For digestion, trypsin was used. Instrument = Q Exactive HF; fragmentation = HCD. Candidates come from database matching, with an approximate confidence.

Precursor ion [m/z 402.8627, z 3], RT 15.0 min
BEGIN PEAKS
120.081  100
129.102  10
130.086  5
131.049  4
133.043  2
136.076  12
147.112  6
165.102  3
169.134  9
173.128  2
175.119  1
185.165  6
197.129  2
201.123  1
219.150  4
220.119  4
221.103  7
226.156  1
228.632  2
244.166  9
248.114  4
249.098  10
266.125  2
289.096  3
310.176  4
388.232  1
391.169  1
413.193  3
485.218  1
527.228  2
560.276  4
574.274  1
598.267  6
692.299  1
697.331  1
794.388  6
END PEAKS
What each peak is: 120.081 imm. F, 129.102 y1-H2O, 130.086 y1-NH3, 133.043 imm. C(cam), 136.076 imm. Y, 147.112 y1, 169.134 int. PV-CO, 197.129 int. PV, 266.125 int. QH, 289.096 int. AGC(cam), 310.176 y2, 413.193 b3, 485.218 int. PVAGC(cam), 527.228 y4, 598.267 y5, 697.331 y6, 794.388 y7
Call: FQHPVAGC(cam)YK, high, 99%
Mods: carbamidomethylation on C8 | Elemental formula: C55H79N15O14S | Calculated mass: 1205.5652 Da | Share of listed intensity explained: 72% | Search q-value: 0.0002 | Measured neutral mass: 1205.566 Da